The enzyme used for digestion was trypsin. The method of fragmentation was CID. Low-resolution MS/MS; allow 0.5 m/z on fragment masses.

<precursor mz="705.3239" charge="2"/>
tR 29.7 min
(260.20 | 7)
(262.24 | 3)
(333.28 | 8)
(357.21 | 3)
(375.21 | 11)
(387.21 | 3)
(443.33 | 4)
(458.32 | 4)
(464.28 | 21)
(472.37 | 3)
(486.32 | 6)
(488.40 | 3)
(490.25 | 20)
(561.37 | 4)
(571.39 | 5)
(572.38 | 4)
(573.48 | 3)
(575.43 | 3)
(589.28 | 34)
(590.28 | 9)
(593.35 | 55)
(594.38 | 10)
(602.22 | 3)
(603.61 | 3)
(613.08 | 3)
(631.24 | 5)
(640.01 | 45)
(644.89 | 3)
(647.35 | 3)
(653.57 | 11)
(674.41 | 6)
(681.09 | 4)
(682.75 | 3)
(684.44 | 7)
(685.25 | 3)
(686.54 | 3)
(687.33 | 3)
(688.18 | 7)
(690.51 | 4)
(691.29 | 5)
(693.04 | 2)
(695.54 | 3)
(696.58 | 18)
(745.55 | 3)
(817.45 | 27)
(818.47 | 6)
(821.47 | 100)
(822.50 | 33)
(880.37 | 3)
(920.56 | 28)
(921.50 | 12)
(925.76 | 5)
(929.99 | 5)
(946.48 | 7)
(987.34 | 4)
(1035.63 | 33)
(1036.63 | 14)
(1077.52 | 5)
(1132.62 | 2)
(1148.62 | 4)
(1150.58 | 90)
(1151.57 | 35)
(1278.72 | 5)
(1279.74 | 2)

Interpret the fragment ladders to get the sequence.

In neutral form, the 2+ precursor at m/z 705.3239 has a mass of 1408.633 Da.

y-ion ladder, read starting at the C-terminus, from H2O plus a proton (19.018):
y2 262.24: +243.22 = tentatively D + K/Q, or E + N, or G + W, or R + S, order unknown
y3 333.28: +71.04 = A
y4 464.28: +131.00 = M
y5 593.35: +129.07 = E
y7 821.47: +228.12 = tentatively D + L/I, or E + V, or M + P, or N + N, order unknown
y8 920.56: +99.09 = V
y9 1035.63: +115.07 = D
y10 1150.58: +114.95 = D
y11 1278.72: +128.14 = K/Q
MH+ - last y ion: 130.92 = M

b series, read from the N-terminus, starting from a proton (1.007):
b2 260.20: +259.19 = tentatively C(+57.02) + V, or K/Q + M, order unknown
b3 375.21: +115.01 = D
b4 490.25: +115.04 = D
b5 589.28: +99.03 = V
b7 817.45: +228.17 = tentatively D + L/I, or E + V, or M + P, or N + N, order unknown
b8 946.48: +129.03 = E
b9 1077.52: +131.04 = M
b10 1148.62: +71.10 = A
From the final b ion to the whole peptide (MH+ minus water): 243.01 = tentatively D + K/Q, or E + N, or G + W, or R + S, order unknown

Partial sequence: M(K/Q)DDV(228.17 Da)EMA(243.22 Da).

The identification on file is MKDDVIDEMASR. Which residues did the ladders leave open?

- ID: calculated 228.111, observed 228.17
- SR: calculated 243.133, observed 243.22
The whole peptide comes to 1408.633 Da, against 1408.633 measured.

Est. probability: 99%
Fragment assignments: b2 (260.20); y2 (262.24); y3 (333.28); b3-H2O (357.21); b3 (375.21); y4 (464.28); b4-H2O (472.37); b4 (490.25); a5 (561.37); b5-H2O (571.39); y5-H2O (575.43); b5 (589.28); b5 iso1 (590.28); y5 (593.35); y5 iso1 (594.38); y11 2+ (640.01); a6 (674.41); b6-H2O (684.44); b6-H2O iso1 (685.25); y6-NH3 (691.29); parent-H2O 2+ (696.58); b7 (817.45); b7 iso1 (818.47); y7 (821.47); y7 iso1 (822.50); y8 (920.56); y8 iso1 (921.50); b8 (946.48); y9 (1035.63); y9 iso1 (1036.63); b9 (1077.52); y10-H2O (1132.62); b10 (1148.62); y10 (1150.58); y10 iso1 (1151.57); y11 (1278.72); y11 iso1 (1279.74)